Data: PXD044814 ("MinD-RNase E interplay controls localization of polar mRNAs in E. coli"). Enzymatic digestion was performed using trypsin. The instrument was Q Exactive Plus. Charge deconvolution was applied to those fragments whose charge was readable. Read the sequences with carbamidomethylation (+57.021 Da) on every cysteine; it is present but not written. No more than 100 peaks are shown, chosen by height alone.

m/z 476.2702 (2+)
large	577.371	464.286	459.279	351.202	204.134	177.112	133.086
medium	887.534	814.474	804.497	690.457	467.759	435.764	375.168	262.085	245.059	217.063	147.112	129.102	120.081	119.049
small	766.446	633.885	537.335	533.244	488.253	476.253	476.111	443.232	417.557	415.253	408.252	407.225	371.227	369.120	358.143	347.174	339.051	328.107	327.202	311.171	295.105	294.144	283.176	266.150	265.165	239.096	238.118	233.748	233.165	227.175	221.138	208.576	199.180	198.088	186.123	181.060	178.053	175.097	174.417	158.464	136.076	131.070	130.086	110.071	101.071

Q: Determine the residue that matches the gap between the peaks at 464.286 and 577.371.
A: The residue mass of leucine or isoleucine (L/I) is 113.084, which matches the gap of 113.085.

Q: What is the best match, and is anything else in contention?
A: M[Oxidation]NILLFGK - 99%

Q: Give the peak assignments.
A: 120.081 = imm. F, 129.102 = y1-H2O+, 130.086 = y1-NH3+, 147.112 = y1+, 186.123 = y2-H2O+, 198.088 = b2-CH4SO+, 199.180 = int. IL-CO, 204.134 = y2+, 227.175 = int. IL, 245.059 = b2-NH3+, 262.085 = b2+, 311.171 = b3-CH4SO+, 347.174 = a3+, 351.202 = y3+, 358.143 = b3-NH3+, 375.168 = b3+, 464.286 = y4+, 467.759 = precursor-NH3++, 488.253 = b4+, 537.335 = b5-CH4SO+, 577.371 = y5+, 690.457 = y6+, 804.497 = y7+